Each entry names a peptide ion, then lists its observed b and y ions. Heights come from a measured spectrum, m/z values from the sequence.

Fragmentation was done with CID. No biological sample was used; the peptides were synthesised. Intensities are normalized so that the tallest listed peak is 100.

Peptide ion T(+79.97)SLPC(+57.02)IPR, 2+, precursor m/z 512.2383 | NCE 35
175.12 1 y1+
269.05 1 b2+
272.17 14 y2+
273.15 2 y4++
321.67 6 y5++
378.22 7 y6++
382.14 65 b3+
385.26 2 y3+
642.34 100 y5+
752.30 9 b6+
755.42 2 y6+

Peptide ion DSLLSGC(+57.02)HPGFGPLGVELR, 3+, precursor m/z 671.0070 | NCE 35
288.20 3 y2+
316.15 13 b3+
392.24 3 y7++
417.25 1 y3+
420.75 2 y8++
429.23 14 b4+
516.27 9 b5+
571.32 4 y11++
573.29 4 b6+
586.26 4 b11++
614.77 3 b12++
639.85 5 y12++
663.30 6 b13++
719.84 8 b14++
733.32 1 b7+
748.35 40 b15++
783.47 4 y7+
791.89 100 y15++
797.89 1 b16++
840.49 3 y8+
848.44 55 y16++
862.41 2 b17++
870.38 2 b8+
904.98 7 y17++

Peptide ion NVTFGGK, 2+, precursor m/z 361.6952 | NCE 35
147.11 38 y1+
204.13 2 y2+
214.12 25 b2+
261.16 8 y3+
304.67 5 y6++
315.17 16 b3+
408.22 27 y4+
462.23 1 b4+
509.27 100 y5+
519.26 3 b5+
576.28 1 b6+
608.34 7 y6+

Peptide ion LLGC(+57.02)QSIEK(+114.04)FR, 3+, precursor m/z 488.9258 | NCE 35
175.12 1 y1+
227.18 10 b2+
282.67 2 y3++
322.19 5 y2+
347.19 1 y4++
403.73 2 y5++
447.25 1 y6++
511.27 2 y7++
564.33 5 y3+
572.29 2 b5+
591.29 3 y8++
619.80 100 y9++
659.32 3 b6+
676.34 16 y10++
693.37 11 y4+
806.45 1 y5+
893.48 1 y6+

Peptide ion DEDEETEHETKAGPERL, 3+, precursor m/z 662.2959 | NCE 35
245.08 8 b2+
288.20 3 y2+
360.10 6 b3+
385.73 3 y7++
436.25 12 y8++
489.15 3 b4+
493.17 1 b8++
500.77 3 y9++
514.30 9 y4+
569.30 19 y10++
571.32 22 y5+
608.22 2 b10++
618.19 34 b5+
633.83 9 y11++
642.36 27 y6+
672.27 1 b11++
684.35 33 y12++
707.78 9 b12++
719.24 1 b6+
736.29 5 b13++
748.87 37 y13++
770.45 3 y7+
813.39 34 y14++
849.34 2 b15++
871.50 100 y8+
985.34 3 b8+
1000.54 2 y9+
1114.38 6 b9+
1215.43 4 b10+

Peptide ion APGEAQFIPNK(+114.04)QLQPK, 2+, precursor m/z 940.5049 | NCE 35
355.16 8 b4+
372.22 2 y3+
426.20 2 b5+
485.31 1 y4+
533.80 1 y8++
554.26 4 b6+
613.37 3 y5+
701.33 8 b7+
727.91 1 y11++
763.43 3 y12++
814.41 35 b8+
818.93 2 b14++
827.95 2 y13++
855.50 2 y6+
856.46 6 y14++
904.99 6 y15++
911.46 2 b9+
969.55 2 y7+
1066.60 100 y8+
1179.68 20 y9+
1267.64 2 b11+
1326.75 12 y10+
1395.70 1 b12+
1454.81 4 y11+
1508.79 3 b13+
1525.85 3 y12+
1636.84 9 b14+
1711.91 1 y14+

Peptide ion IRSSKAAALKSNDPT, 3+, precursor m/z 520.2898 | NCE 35
217.12 23 y2+
270.19 1 b2+
322.20 4 b6++
332.15 1 y3+
357.22 7 b3+
393.24 7 b8++
444.26 2 b4+
449.78 13 b9++
494.26 3 y10++
513.82 2 b10++
557.34 2 b11++
558.31 1 y11++
572.35 12 b5+
614.36 15 b12++
643.39 4 b6+
645.34 2 y13++
661.32 7 y6+
671.88 100 b13++
714.43 2 b7+
720.40 2 b14++
774.40 7 y7+
785.46 1 b8+
845.44 5 y8+
898.55 3 b9+
916.47 3 y9+

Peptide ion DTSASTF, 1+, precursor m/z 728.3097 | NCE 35
217.08 3 b2+
267.13 3 y2+
304.11 3 b3+
354.17 8 y3+
375.15 24 b4+
425.20 5 y4+
462.18 51 b5+
512.24 18 y5+
563.23 100 b6+
613.28 9 y6+

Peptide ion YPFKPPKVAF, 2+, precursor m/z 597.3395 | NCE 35
237.12 7 y2+
261.12 11 b2+
329.70 1 y6++
336.19 2 y3+
365.70 1 b6++
393.75 4 y7++
408.19 15 b3+
429.75 5 b7++
464.29 3 y4+
467.28 9 y8++
479.28 35 b8++
514.80 100 b9++
515.81 54 y9++
536.29 30 b4+
561.34 10 y5+
633.34 2 b5+
658.39 76 y6+
730.39 10 b6+
786.49 14 y7+
858.49 8 b7+
933.56 16 y8+
957.56 8 b8+
1028.59 7 b9+
1030.61 5 y9+

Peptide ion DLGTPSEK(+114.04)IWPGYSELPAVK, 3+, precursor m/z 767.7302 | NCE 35
229.12 3 b2+
286.14 3 b3+
387.19 21 b4+
414.27 15 y4+
453.75 2 y8++
484.24 1 b5+
527.36 8 y5+
528.27 4 b9++
530.79 100 y10++
621.31 24 b10++
623.83 35 y11++
656.40 9 y6+
669.84 11 b11++
680.37 2 y12++
698.35 2 b12++
700.31 2 b7+
743.43 20 y7+
779.88 1 b13++
801.44 3 y13++
823.40 3 b14++
865.96 2 y14++
887.92 3 b15++
906.49 9 y8+
909.48 3 y15++
942.45 3 b8+
944.46 14 b16++
958.00 70 y16++
963.51 13 y9+
1008.53 8 y17++
1028.50 4 b18++
1037.04 13 y18++
1055.54 22 b9+
1060.57 56 y10+
1078.04 6 b19++
1241.62 31 b10+
1246.65 3 y11+

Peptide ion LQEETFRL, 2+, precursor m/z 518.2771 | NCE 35
242.15 35 b2+
288.20 5 y2+
371.19 9 b3+
435.27 10 y3+
452.73 49 b7++
461.74 13 y7++
500.24 21 b4+
536.32 15 y4+
601.28 2 b5+
665.36 19 y5+
748.35 2 b6+
794.40 100 y6+
904.45 1 b7+
922.46 1 y7+

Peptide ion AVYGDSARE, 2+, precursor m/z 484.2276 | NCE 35
148.06 1 y1+
171.11 14 b2+
289.13 6 y5++
304.16 2 y2+
334.18 7 b3+
375.20 3 y3+
391.20 5 b4+
399.17 100 y7++
410.70 5 b8++
448.71 5 y8++
462.23 10 y4+
506.22 4 b5+
577.26 9 y5+
593.26 2 b6+
634.28 27 y6+
664.29 1 b7+
797.34 71 y7+
820.39 6 b8+